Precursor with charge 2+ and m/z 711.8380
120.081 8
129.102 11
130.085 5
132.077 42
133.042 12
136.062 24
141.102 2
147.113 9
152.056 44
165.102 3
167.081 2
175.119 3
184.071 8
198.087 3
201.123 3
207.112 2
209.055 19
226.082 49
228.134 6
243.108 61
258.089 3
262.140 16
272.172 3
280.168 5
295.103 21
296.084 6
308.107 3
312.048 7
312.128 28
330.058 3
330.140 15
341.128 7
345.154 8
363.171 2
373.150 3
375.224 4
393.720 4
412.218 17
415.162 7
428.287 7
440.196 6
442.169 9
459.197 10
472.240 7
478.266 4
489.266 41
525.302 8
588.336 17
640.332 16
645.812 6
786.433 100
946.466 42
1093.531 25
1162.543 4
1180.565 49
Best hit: NQSFC[+57.0215]PTVNLDK - confident, 99%
PTMs: carbamidomethylation on C5
Monoisotopic mass: 1421.6609 Da
Intensity explained: 69%
Species: Homo sapiens
Precursor neutral mass: 1421.661 Da
Residues whose order the peaks leave open: N1-Q2, P6-T7
Ion assignments: 120.08 is immonium F | 129.10 is y1-H2O | 130.09 is y1-NH3 | 133.04 is immonium C(cam) | 147.11 is y1 | 201.12 is int. TV | 226.08 is b2-NH3 | 228.13 is int. NL | 243.11 is b2 | 258.09 is int. C[+57.0215]P | 262.14 is y2 | 308.11 is int. FC[+57.0215] | 312.13 is b3-H2O | 330.14 is b3 | 375.22 is y3 | 393.72 is y7++ | 412.22 is int. PTVN | 459.20 is b4-H2O | 472.24 is y4-NH3 | 489.27 is y4 | 525.30 is int. PTVNL | 588.34 is y5 | 640.33 is int. PTVNLD | 645.81 is y11-H2O++ | 786.43 is y7 | 946.47 is y8 | 1093.53 is y9 | 1180.57 is y10

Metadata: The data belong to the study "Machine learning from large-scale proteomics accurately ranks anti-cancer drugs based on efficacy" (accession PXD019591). Sample source (organism): Homo sapiens. Recorded for this sample: material: cancer cell line. The protease here was trypsin. MS instrument: Q Exactive Plus.